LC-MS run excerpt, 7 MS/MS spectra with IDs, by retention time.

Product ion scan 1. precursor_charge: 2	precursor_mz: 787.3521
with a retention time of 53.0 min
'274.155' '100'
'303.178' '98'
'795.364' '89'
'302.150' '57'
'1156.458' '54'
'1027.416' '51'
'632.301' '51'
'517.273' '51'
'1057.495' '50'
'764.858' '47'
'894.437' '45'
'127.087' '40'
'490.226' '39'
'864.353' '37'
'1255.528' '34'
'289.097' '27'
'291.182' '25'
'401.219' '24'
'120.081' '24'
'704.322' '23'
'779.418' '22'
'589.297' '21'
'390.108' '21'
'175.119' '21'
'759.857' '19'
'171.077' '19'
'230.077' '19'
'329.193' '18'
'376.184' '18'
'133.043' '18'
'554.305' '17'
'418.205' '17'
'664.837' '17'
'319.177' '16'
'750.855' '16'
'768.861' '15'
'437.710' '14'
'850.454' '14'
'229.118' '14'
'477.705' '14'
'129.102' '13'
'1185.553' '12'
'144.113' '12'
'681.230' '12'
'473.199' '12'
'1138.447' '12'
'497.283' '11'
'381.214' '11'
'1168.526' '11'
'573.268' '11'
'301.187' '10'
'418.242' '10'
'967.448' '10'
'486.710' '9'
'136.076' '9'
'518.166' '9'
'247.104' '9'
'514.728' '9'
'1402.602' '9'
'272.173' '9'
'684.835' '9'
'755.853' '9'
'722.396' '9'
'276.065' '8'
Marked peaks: 376.184 [y3 +NDK], 490.226 [y4 +N], 589.297 [y5 +V], 704.322 [y6 +D], 864.353 [y7 +C(+57.02)], 1027.416 [y8 +Y], 1156.458 [y9 +E], 1255.528 [y10 +V], 1402.602 [y11 +F], 319.177 [b2 +K(+43.01)F], 418.242 [b3 +V], 129.102 [y1-H2O], 473.199 [y4-NH3], 1138.447 [y9-H2O], 302.150 [b2-NH3], 401.219 [b3-NH3], 144.113 [a1], 291.182 [a2], 120.081 [immonium F], 133.043 [immonium C(cam)], 136.076 [immonium Y]
Rank 1: K(+43.01)FVEYC(+57.02)DVNNDK
ID confidence: 90%
Alternative assignments: none
Elemental formula: C67H100N18O24S
Calculated mass: 1572.6879 Da
Error: +1.1 ppm
Cleavages seen: 9 of 11
Organism: Homo sapiens
Precursor neutral mass: 1572.690 Da

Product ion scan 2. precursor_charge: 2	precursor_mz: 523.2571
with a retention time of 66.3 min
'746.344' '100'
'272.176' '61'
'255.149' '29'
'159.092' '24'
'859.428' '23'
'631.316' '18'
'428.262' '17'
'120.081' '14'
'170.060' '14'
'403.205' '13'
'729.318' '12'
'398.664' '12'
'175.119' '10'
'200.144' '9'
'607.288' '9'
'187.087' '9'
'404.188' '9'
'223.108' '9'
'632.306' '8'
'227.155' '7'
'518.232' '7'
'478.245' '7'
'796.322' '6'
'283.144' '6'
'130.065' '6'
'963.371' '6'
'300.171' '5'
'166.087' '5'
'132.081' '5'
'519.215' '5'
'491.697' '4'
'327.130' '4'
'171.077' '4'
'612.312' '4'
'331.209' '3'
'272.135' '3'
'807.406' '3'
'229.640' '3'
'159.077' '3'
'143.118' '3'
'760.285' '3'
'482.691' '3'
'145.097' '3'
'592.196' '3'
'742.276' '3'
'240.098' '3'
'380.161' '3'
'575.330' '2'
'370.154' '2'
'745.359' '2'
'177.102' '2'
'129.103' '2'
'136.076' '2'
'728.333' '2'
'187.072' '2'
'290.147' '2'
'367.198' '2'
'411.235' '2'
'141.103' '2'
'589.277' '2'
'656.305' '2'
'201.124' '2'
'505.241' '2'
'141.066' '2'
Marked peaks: 175.119 [y1 +R], 403.205 [y3 +NN], 518.232 [y4 +D], 631.316 [y5 +L], 746.344 [y6 +N(+0.98)], 859.428 [y7 +I], 300.171 [b2 +WI], 272.135 [y2-NH3], 728.333 [y6-H2O], 729.318 [y6-NH3], 272.176 [a2], 159.092 [immonium W]
Rank 1: WIN(+0.98)LDNNR
ID confidence: 85%
Alternative assignments: WINLDNN(+0.98)R (10%)
Elemental formula: C45H68N14O15
Calculated mass: 1044.4989 Da
Error: +0.8 ppm
Cleavages seen: 6 of 7
Organism: Homo sapiens
Precursor neutral mass: 1044.500 Da

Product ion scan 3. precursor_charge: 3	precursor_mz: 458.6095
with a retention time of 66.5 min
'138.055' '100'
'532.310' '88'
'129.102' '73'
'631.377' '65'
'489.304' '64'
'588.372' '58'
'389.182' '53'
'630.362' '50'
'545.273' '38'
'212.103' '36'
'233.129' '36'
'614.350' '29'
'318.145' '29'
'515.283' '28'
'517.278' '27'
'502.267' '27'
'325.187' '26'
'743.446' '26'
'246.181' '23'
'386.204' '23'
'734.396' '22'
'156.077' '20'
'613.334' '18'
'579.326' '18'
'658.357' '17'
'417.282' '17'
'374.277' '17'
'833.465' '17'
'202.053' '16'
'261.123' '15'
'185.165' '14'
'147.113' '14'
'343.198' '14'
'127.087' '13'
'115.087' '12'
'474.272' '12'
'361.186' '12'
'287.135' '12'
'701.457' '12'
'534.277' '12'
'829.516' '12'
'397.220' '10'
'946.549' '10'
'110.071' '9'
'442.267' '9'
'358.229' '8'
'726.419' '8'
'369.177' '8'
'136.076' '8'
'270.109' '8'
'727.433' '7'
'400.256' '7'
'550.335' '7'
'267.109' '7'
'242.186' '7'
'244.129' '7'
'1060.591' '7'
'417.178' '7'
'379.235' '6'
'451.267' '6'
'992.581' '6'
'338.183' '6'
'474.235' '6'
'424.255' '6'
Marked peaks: 147.113 [y1 +K], 246.181 [y2 +V], 417.282 [y3 +K(+43.01)], 532.310 [y4 +D], 631.377 [y5 +V], 242.186 [b2 +LK], 630.362 [b6], 743.446 [b7 +L], 129.102 [y1-H2O], 400.256 [y3-NH3], 515.283 [y4-NH3], 727.433 [y6-NH3], 613.334 [b6-NH3], 726.419 [b7-NH3], 318.145 [internal PYG], 386.204 [internal VDK(+43.01)], 389.182 [internal PYGA], 502.267 [internal PYGAL], 136.076 [immonium Y]
Rank 1: LKPYGALVDK(+43.01)VK
ID confidence: 90%
Alternative assignments: none
Elemental formula: C64H108N16O17
Calculated mass: 1372.8078 Da
Error: -0.8 ppm
Cleavages seen: 7 of 11
Organism: Homo sapiens
Precursor neutral mass: 1372.807 Da

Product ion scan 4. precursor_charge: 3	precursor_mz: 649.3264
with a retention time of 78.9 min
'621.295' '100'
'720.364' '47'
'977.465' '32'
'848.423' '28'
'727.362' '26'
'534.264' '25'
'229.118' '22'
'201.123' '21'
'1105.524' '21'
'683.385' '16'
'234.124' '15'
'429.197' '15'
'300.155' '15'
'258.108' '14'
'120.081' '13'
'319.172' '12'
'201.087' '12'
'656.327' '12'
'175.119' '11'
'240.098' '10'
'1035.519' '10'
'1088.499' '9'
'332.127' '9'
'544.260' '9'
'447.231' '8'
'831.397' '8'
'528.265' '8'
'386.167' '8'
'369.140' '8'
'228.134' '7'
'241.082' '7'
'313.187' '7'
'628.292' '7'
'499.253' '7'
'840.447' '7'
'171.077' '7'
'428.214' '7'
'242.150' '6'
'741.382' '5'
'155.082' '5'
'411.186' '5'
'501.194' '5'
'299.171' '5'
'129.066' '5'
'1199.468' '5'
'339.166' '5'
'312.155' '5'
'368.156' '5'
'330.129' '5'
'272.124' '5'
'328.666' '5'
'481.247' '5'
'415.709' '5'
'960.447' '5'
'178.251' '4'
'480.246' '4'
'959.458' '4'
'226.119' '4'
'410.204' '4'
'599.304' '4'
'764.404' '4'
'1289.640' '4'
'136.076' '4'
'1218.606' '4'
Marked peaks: 175.119 [y1 +R], 319.172 [y3 +GS], 447.231 [y4 +Q], 534.264 [y5 +S], 621.295 [y6 +S], 720.364 [y7 +V], 848.423 [y8 +Q], 977.465 [y9 +E], 1105.524 [y10 +Q], 1218.606 [y11 +I], 1289.640 [y12 +A], 229.118 [b2 +VE], 300.155 [b3 +A], 429.197 [b4 +E], 528.265 [b5 +V], 656.327 [b6 +Q], 727.362 [b7 +A], 840.447 [b8 +I], 831.397 [y8-NH3], 415.709 [y8-H2O++], 959.458 [y9-H2O], 960.447 [y9-NH3], 1088.499 [y10-NH3], 544.260 [y10-H2O++], 411.186 [b4-H2O], 201.123 [a2], 201.087 [internal EA], 228.134 [internal VQ], 240.098 [internal QE-H2O], 242.150 [internal IQ], 258.108 [internal QE], 299.171 [internal VQA], 313.187 [internal QAI], 330.129 [internal EAE], 368.156 [internal QEQ-H2O], 386.167 [internal QEQ], 428.214 [internal AEVQ], 499.253 [internal IQEQ]
Rank 1: VEAEVQAIQEQVSSQGSR isolated at M+1
ID confidence: 99%
Alternative assignments: none
Elemental formula: C79H133N25O32
Calculated mass: 1943.9548 Da
Cleavages seen: 15 of 17
Organism: Homo sapiens
Precursor neutral mass: 1944.957 Da (M+1 peak)

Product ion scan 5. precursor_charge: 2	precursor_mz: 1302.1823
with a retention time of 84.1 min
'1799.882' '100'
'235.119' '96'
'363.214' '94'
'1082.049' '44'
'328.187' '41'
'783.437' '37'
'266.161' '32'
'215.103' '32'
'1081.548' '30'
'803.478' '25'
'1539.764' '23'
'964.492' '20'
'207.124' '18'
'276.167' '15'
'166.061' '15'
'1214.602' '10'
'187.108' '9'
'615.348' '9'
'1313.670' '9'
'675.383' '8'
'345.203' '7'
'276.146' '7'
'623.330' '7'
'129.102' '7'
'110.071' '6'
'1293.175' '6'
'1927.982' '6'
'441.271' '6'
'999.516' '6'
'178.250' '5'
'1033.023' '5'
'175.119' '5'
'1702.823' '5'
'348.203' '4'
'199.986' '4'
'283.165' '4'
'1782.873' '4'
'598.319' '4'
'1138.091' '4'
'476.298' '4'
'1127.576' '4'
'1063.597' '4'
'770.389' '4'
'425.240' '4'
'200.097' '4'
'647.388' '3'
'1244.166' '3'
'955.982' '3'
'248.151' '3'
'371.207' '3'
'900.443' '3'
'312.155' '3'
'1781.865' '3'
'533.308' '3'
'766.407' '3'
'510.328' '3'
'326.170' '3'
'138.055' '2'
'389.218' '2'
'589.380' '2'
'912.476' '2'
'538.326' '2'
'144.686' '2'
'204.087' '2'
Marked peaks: 175.119 [y1 +R], 276.167 [y2 +T], 615.348 [y5 +PLE], 783.437 [y7 +PA], 912.476 [y8 +E], 999.516 [y9 +S], 1127.576 [y10 +Q], 1214.602 [y11 +S], 1313.670 [y12 +V], 1539.764 [y14 +PE], 770.389 [y14++], 1702.823 [y15 +Y], 1799.882 [y16 +P], 900.443 [y16++], 1927.982 [y17 +K], 964.492 [y17++], 1033.023 [y18++ +H], 1081.548 [y19++ +P], 1138.091 [y20++ +L], 1244.166 [y22++ +VL], 215.103 [b2 +DV], 328.187 [b3 +L], 441.271 [b4 +L], 538.326 [b5 +P], 675.383 [b6 +H], 803.478 [b7 +K], 1063.597 [b9 +PY], 598.319 [y5-NH3], 766.407 [y7-NH3], 1781.865 [y16-H2O], 955.982 [y17-NH3++], 187.108 [a2], 510.328 [a5], 647.388 [a6], 1293.175 [parent-NH3++], 207.124 [internal PH-CO], 235.119 [internal PH], 266.161 [internal HK], 326.170 [internal PEV], 348.203 [internal LPH], 363.214 [internal PHK], 389.218 [internal KPY], 476.298 [internal LPHK], 623.330 [internal PHKPY], 110.071 [immonium H], 1082.049 [y19++ M+1], 1782.873 [y16-H2O M+1]
Rank 1: DVLLPHKPYPEVSQSEPAPLETR isolated at M+1
ID confidence: 99%
Alternative assignments: none
Elemental formula: C117H184N30O37
Calculated mass: 2601.3439 Da
Cleavages seen: 18 of 22
Organism: Homo sapiens
Precursor neutral mass: 2602.350 Da (M+1 peak)

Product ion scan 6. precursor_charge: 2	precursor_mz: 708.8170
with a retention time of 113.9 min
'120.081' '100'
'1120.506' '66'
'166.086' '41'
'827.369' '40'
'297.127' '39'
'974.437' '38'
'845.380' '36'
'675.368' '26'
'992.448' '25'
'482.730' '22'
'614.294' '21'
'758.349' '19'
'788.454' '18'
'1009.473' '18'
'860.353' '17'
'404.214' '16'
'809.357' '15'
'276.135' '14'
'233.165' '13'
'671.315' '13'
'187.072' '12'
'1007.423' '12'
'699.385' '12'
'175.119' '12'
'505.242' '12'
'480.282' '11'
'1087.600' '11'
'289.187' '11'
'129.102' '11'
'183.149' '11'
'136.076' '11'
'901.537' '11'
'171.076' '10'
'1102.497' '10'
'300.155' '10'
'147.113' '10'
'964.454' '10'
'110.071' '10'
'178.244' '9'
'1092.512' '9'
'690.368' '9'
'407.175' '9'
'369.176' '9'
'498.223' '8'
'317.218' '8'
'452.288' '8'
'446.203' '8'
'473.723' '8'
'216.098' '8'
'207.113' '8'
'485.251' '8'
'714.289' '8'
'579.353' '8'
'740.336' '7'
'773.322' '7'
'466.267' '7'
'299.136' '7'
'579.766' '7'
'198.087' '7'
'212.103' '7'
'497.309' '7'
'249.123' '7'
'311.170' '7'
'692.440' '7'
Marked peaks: 166.086 [y1 +F], 297.127 [y2 +M], 485.251 [b4], 614.294 [b5 +E], 671.315 [b6 +G], 758.349 [b7 +S], 845.380 [b8 +S], 992.448 [b9 +F], 1120.506 [b10 +Q], 407.175 [y3-H2O], 740.336 [b7-H2O], 827.369 [b8-H2O], 974.437 [b9-H2O], 1102.497 [b10-H2O], 233.165 [a2], 964.454 [a9], 1092.512 [a10], 187.072 [internal EG], 276.135 [internal FQ], 110.071 [immonium H], 120.081 [immonium F]
Rank 1: LFSHEGSSFQMF
ID confidence: 99%
Alternative assignments: none
Elemental formula: C65H89N15O19S
Calculated mass: 1415.6180 Da
Error: +1.0 ppm
Cleavages seen: 8 of 11
Organism: Homo sapiens
Precursor neutral mass: 1415.619 Da
Cleavage: one end was not made by the enzyme

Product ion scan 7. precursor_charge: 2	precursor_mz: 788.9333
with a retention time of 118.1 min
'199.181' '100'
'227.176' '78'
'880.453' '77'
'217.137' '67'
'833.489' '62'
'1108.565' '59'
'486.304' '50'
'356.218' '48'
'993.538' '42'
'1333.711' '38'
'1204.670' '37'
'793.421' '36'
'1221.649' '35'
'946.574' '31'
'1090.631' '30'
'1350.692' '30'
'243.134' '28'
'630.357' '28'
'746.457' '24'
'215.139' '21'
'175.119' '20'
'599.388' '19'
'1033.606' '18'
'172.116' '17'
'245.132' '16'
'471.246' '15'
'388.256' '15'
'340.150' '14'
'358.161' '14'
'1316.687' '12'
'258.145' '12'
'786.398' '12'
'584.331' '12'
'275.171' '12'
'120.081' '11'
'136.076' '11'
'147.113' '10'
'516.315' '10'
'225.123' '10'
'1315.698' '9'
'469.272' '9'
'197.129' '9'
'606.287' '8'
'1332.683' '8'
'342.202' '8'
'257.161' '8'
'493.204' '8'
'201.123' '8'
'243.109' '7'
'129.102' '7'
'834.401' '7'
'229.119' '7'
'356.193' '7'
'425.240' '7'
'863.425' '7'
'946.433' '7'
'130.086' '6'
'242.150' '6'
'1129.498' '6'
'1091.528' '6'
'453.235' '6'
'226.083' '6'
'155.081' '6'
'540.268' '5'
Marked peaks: 147.113 [y1 +K], 275.171 [y2 +Q], 388.256 [y3 +L], 516.315 [y4 +Q], 630.357 [y5 +N], 793.421 [y6 +Y], 880.453 [y7 +S], 993.538 [y8 +L], 1108.565 [y9 +D], 1221.649 [y10 +L], 1350.692 [y11 +E], 227.176 [b2 +LL], 356.218 [b3 +E], 584.331 [b5 +LD], 129.102 [y1-H2O], 130.086 [y1-NH3], 257.161 [y2-H2O], 258.145 [y2-NH3], 863.425 [y7-NH3], 1091.528 [y9-NH3], 1332.683 [y11-H2O], 199.181 [a2], 201.123 [internal LS], 215.139 [internal LE-CO], 225.123 [internal LE-H2O], 229.119 [internal LD], 242.150 [internal QL], 243.109 [internal NQ], 243.134 [internal LE], 340.150 [internal ELD-H2O], 342.202 [internal LDL], 356.193 [internal NQL], 358.161 [internal ELD], 471.246 [internal LELD], 493.204 [internal SYNQ], 136.076 [immonium Y]
Rank 1: LLELDLSYNQLQK
ID confidence: 99%
Alternative assignments: none
Elemental formula: C71H117N17O23
Calculated mass: 1575.8508 Da
Error: +0.8 ppm
Cleavages seen: 11 of 12
Organism: Homo sapiens
Precursor neutral mass: 1575.852 Da
Cleavage: one end was not made by the enzyme

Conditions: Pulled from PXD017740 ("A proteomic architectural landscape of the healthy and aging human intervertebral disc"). The sample under study is from Homo sapiens. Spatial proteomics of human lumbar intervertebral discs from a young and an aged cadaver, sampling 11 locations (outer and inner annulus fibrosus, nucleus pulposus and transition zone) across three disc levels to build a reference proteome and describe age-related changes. Sample conditions: material: intervertebral disc; extract: 4M guanidine hydrochloride extract, tryptic peptides; fraction: high pH reversed-phase fraction 2. The protease here was trypsin. Spectra from Orbitrap Fusion Lumos, fragmentation method HCD.